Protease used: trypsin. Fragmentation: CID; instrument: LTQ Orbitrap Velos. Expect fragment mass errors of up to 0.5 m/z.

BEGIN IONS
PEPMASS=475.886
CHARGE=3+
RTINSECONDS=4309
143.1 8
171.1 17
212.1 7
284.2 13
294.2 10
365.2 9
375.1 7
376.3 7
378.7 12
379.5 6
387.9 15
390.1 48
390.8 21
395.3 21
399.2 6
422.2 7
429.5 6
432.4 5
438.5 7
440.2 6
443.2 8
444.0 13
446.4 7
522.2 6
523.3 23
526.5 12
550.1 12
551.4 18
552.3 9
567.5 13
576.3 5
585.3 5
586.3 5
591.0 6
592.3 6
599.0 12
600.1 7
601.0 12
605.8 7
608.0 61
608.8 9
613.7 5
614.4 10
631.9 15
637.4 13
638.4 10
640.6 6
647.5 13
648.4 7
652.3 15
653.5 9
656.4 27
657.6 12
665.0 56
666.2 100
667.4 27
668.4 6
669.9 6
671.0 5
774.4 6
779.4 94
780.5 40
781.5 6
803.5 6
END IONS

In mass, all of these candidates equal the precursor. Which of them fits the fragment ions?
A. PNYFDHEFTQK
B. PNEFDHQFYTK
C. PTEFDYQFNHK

Answer: A (PNYFDHEFTQK).

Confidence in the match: confident, 99%
Peak assignments:
| m/z | ion |
|---|---|
| 212.1 | b2 |
| 375.1 | b3 |
| 376.3 | y3 |
| 378.7 | b6-18^2+ |
| 387.9 | b6^2+ |
| 395.3 | y6^2+ |
| 522.2 | b4 |
| 523.3 | y4 |
| 526.5 | y8^2+ |
| 576.3 | b9^2+ |
| 608.0 | y9^2+ |
| 637.4 | b5 |
| 652.3 | y5 |
| 665.0 | y10^2+ |
| 774.4 | b6 |